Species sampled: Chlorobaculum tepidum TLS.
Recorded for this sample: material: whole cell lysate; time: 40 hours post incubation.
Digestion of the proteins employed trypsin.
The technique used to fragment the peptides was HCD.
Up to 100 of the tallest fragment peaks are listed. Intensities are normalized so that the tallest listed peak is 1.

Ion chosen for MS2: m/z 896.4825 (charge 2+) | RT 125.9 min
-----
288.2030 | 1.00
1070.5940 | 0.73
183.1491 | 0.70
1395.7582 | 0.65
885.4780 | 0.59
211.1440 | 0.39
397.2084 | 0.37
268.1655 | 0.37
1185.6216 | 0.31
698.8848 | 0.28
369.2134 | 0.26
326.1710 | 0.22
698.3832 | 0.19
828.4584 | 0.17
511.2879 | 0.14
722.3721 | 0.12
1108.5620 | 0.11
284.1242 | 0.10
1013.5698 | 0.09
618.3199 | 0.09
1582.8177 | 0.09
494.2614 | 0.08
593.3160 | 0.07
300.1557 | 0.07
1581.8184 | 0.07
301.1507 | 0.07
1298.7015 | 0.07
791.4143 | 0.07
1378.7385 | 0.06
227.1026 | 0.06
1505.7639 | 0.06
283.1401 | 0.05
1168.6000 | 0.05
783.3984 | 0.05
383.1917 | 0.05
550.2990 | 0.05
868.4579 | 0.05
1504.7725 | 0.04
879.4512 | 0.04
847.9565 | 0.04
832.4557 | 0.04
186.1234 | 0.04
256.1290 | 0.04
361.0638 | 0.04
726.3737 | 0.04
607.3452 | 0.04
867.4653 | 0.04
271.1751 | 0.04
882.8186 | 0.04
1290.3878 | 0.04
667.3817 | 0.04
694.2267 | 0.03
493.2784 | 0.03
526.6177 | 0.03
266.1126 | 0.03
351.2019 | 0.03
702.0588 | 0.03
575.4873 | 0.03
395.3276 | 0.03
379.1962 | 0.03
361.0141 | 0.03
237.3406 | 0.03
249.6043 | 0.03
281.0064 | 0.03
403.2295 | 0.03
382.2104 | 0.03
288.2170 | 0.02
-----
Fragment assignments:
y2: 288.20
y3: 403.23
y5: 618.32
y7: 828.46
y8: 885.48
y9: 1013.57
y10: 1070.59
y11: 1185.62
y11^2: 593.32
y12: 1298.70
y13: 1395.76
y13^2: 698.38
y15: 1581.82
y15^2: 791.41
y16^2: 847.96
b2: 211.14
b3: 268.17
b4: 397.21
b5: 494.26
b6: 607.35
b7: 722.37
b15: 1504.77
y2-17: 271.18
y8-18: 867.47
y8-17: 868.46
y11-17: 1168.60
y13-17: 1378.74
b4-18: 379.20
a2: 183.15
a4: 369.21
int GK: 186.12
int EP: 227.10
int GEP-18: 266.11
int GEP: 284.12
int LGE: 300.16
int DGK: 301.15
int PID: 326.17
int GPIN: 382.21
int PIDG: 383.19
int PIDGK: 511.29
y13^2 isotope: 698.88
b15 isotope: 1505.76
y15 isotope: 1582.82
Candidates:
1. PLGEPIDGKGPINTDIR [99%]
Modifications: none
Theoretical neutral mass: 1790.9527 Da
Mass error: -1.2 ppm
Matched intensity: 90%
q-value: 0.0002
Source protein: ATP synthase subunit alpha (atpA, Q8KAW8)
Location: 112-128
Taxon: Chlorobaculum tepidum
Observed mass: 1790.950 Da
Order not shown by the fragments: P11-I12, N13-T14, I16-R17